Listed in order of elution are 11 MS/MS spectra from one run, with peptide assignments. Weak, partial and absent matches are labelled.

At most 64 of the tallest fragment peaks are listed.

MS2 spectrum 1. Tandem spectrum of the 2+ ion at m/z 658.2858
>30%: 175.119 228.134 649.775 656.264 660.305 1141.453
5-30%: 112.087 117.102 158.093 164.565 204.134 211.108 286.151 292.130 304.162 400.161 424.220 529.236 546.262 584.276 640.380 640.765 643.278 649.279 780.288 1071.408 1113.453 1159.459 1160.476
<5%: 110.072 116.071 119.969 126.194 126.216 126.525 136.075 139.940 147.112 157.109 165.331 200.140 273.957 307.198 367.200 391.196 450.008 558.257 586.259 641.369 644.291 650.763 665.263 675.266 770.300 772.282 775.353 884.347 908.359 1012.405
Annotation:
175.119 y1 +R
304.162 y2 +E
546.262 y4 +NQ
660.305 y5 +N
228.134 b2 +VQ
391.196 b3 +Y
656.264 b5 +QD[Cation:Na]
770.300 b6 +N
884.347 b7 +N
1012.405 b8 +Q
1141.453 b9 +E
157.109 y1-18
158.093 y1-17
286.151 y2-18
529.236 y4-17
643.278 y5-17
780.288 y6-17
1071.408 y8-17
211.108 b2-17
200.140 a2
1113.453 a9
649.279 p-18(2+)
649.775 p-17(2+)
292.130 internal-QY
112.087 R-17 immonium
136.075 Y immonium
What it could be: {"VQYQDNNQER and a sodium ion in place of a proton (+21.982 Da), position not fixed by the fragments": 0.90}
Organism: Drosophila melanogaster

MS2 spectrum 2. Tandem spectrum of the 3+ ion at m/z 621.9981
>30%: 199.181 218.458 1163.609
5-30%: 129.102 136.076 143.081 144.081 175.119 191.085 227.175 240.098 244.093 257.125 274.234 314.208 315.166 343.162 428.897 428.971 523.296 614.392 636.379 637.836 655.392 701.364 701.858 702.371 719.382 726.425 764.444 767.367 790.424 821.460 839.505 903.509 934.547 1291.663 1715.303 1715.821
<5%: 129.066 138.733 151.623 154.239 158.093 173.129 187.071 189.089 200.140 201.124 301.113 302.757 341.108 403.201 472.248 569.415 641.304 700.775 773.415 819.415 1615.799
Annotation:
175.119 y1 +R
523.296 y3 +YK[Carbamidomethyl]
636.379 y4 +I
764.444 y5 +Q
821.460 y6 +G
934.547 y7 +L
1163.609 y10 +GGD
1291.663 y11 +Q
819.415 y14(2+) +SMQ
227.175 b2 +II
314.208 b3 +S
701.364 b6 +MQQ
158.093 y1-17
637.836 y11-17(2+)
701.858 y12-17(2+)
767.367 y13-17(2+)
199.181 a2
343.162 internal-GGDL
136.076 Y immonium
What it could be: {"IISMQQGGDLGQIYK[Carbamidomethyl]R": 0.75}

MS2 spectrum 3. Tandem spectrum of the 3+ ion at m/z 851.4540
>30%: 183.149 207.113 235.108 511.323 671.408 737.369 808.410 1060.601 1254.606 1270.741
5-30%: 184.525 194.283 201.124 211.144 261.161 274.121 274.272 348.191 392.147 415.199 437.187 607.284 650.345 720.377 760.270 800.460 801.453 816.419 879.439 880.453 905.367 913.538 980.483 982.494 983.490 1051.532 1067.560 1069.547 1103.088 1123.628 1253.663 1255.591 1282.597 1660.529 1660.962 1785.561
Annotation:
671.408 y6
800.460 y7 +E
913.538 y8 +I
1060.601 y9 +F
1270.741 y11 +PI
1067.560 y19(2+)
1103.088 y20(2+) +A
235.108 b2 +SF
348.191 b3 +L
983.490 b9
1282.597 b12 +NNA
207.113 a2
1254.606 a12
183.149 internal-PI-28
201.124 internal-SI
211.144 internal-PI
261.161 internal-FL
What it could be: {"SFLANESIVNNAPIFIEPNSLLK + a sodium ion in place of a proton (+21.982 Da) (site open)": 0.40}

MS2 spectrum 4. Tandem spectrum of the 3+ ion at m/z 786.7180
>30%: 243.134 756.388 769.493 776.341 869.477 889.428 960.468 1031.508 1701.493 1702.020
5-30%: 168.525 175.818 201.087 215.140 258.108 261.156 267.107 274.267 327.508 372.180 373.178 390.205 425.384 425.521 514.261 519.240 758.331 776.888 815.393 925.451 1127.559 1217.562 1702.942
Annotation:
261.156 y2 +NK
390.205 y3 +E
519.240 y4 +E
776.341 y6 +EQ
889.428 y7 +L
960.468 y8 +A
1031.508 y9 +A
373.178 b3 +KDE
756.388 b7
869.477 b8 +L
1127.559 b10 +EE
372.180 y3-18
758.331 y6-18
201.087 internal-EA
215.140 internal-EL-28
243.134 internal-EL
258.108 internal-EQ
What it could be: {"KDELQAALEEAEAALEQEENK": 0.99}
Mods: none
Mass error: +3.7 ppm
Share of listed intensity explained: 57%

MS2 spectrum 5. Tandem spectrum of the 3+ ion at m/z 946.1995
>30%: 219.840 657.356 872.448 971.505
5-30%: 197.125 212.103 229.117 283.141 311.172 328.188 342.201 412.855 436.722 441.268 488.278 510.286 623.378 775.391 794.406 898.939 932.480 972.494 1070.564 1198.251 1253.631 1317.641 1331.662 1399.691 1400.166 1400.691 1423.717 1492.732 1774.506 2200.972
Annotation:
488.278 y6
775.391 y9 +SAE
872.448 y10 +P
436.722 y10(2+)
971.505 y11 +V
1070.564 y12 +V
229.117 b2 +LD
328.188 b3 +V
441.268 b4 +L
623.378 b6-18
What it could be: {"LDVLLSLTPATITADQLVVPSAEGAAAAK with an M+1 precursor": 0.90}
Mods: none
Share of listed intensity explained: 39%
Organism: Drosophila melanogaster

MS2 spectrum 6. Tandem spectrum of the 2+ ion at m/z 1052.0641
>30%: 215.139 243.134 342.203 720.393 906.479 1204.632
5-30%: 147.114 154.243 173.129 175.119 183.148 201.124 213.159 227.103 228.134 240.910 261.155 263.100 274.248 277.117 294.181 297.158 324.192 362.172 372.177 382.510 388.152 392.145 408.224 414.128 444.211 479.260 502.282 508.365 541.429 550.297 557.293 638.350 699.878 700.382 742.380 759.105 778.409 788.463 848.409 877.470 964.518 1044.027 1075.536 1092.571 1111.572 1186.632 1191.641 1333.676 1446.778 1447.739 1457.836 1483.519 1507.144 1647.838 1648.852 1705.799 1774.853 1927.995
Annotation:
147.114 y1 +K
294.181 y2 +F
720.393 y6
906.479 y7 +W
1204.632 y10 +GQI
1333.676 y11 +E
1446.778 y12 +L
1647.838 y14 +NS
243.134 b2 +EI
342.203 b3 +V
1186.632 y10-18
324.192 b3-18
638.350 b6-18
215.139 a2
173.129 internal-SL-28
201.124 internal-SL
213.159 internal-IV
227.103 internal-PE
228.134 internal-IN
444.211 internal-NSLE
1648.852 y14 isotope
What it could be: {"EIVINSLEGQIWPESLFK with an M+1 precursor": 0.99}
Mods: none
Share of listed intensity explained: 55%

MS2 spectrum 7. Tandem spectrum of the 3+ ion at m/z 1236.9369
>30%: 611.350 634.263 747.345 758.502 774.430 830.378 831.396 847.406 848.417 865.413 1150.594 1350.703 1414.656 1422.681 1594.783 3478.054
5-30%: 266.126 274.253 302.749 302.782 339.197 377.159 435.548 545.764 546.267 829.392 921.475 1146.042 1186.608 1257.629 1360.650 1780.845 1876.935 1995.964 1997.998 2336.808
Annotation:
611.350 y5
921.475 y7 +FY
1150.594 y9 +TQ
1350.703 y11 +SL
1594.783 y13 +DE
1780.845 y14 +W
1995.964 y16 +TN
266.126 b2 +QH
865.413 b7
545.764 b10(2+) +PAG
377.159 b3-17
634.263 b5-17
747.345 b6-17
847.406 b7-18
1186.608 b11-17
1257.629 b12-17
848.417 b15-17(2+)
546.267 b10(2+) isotope
What it could be: {"QHQEQLTPAGLAFYQTNWDESLTQFYHDVLK with an M+1 precursor": 0.50, "QHQEQLTPAGLAFYQTN[Deamidated]WDESLTQFYHDVLK": 0.25, "QHQEQLTPAGLAFYQ[Deamidated]TNWDESLTQFYHDVLK": 0.15}
Organism: Drosophila melanogaster

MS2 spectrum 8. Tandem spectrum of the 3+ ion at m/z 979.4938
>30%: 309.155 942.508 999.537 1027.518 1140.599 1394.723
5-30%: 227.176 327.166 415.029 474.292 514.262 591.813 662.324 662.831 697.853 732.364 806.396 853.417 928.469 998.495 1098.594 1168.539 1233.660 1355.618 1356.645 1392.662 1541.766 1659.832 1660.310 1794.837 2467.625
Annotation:
806.396 y8
1355.618 y12
1794.837 y16
928.469 b8
1027.518 b9 +V
514.262 b9(2+)
1140.599 b10 +L
309.155 internal-PQT-18
327.166 internal-PQT
What it could be: {"HFDLSSIQVLPQTIIEC[Carbamidomethyl]FGATSEDVK with an M+2 precursor": 0.60}

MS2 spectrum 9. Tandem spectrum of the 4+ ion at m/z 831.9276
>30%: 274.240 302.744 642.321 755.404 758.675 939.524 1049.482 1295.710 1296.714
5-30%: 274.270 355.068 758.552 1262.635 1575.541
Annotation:
1262.635 y11
642.321 b5
755.404 b6 +L
939.524 b8 +IA
What it could be: {"REDLQLIAISDDSFLTLMTESGDLREDLK with an M+1 precursor": 0.60}

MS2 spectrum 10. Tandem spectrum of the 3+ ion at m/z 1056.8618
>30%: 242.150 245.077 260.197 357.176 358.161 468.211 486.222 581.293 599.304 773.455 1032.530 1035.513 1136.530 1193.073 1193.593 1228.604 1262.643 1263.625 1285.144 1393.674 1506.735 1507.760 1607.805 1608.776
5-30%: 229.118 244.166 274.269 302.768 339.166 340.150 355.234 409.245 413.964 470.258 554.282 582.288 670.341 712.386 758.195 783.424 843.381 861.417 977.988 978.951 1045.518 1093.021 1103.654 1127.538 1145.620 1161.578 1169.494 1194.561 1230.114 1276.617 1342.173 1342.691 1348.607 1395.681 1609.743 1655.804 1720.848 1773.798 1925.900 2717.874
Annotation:
260.197 y2 +LK
773.455 y6
1032.530 y9 +SGD
1161.578 y10 +E
581.293 y10(2+)
1262.643 y11 +T
1393.674 y12 +M
1506.735 y13 +L
1607.805 y14 +T
1720.848 y15 +L
977.988 y17(2+) +SF
1035.513 y18(2+) +D
1093.021 y19(2+) +D
1136.530 y20(2+) +S
1193.073 y21(2+) +I
1228.604 y22(2+) +A
1285.144 y23(2+) +I
245.077 b2 +ED
358.161 b3 +L
486.222 b4 +Q
599.304 b5 +L
712.386 b6 +I
783.424 b7 +A
1127.538 y20-18(2+)
1276.617 y23-17(2+)
340.150 b3-18
468.211 b4-18
582.288 b5-17
229.118 internal-DL
242.150 internal-LQ
355.234 internal-LQL
357.176 internal-DLQ
470.258 internal-DLQL
What it could be: {"EDLQLIAISDDSFLTLMTESGDLREDLK with an M+1 precursor": 0.99}
Mods: none
Share of listed intensity explained: 70%
Organism: Drosophila melanogaster

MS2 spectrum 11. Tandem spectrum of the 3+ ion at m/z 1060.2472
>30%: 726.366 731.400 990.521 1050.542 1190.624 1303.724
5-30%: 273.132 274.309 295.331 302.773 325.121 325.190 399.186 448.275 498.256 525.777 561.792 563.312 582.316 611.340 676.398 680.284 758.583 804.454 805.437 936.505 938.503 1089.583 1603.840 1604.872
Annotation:
448.275 y4
563.312 y5 +D
676.398 y6 +L
804.454 y7 +Q
990.521 y8 +W
1089.583 y9 +V
1190.624 y10 +T
1303.724 y11 +L
1603.840 y13 +NW
399.186 b4
498.256 b5 +V
611.340 b6 +L
726.366 b7 +D
936.505 b9 +PL
1050.542 b10 +N
What it could be: {"TPAEVLDPLNLLNALNWLTVWQLDTTVK with an M+1 precursor": 0.98}
Mods: none
Share of listed intensity explained: 65%
Organism: Drosophila melanogaster

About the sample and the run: This sample is of Drosophila melanogaster origin. Experimental condition: material: flight muscle. Digest: trypsin. How were the spectra acquired? On Q Exactive HF, using HCD.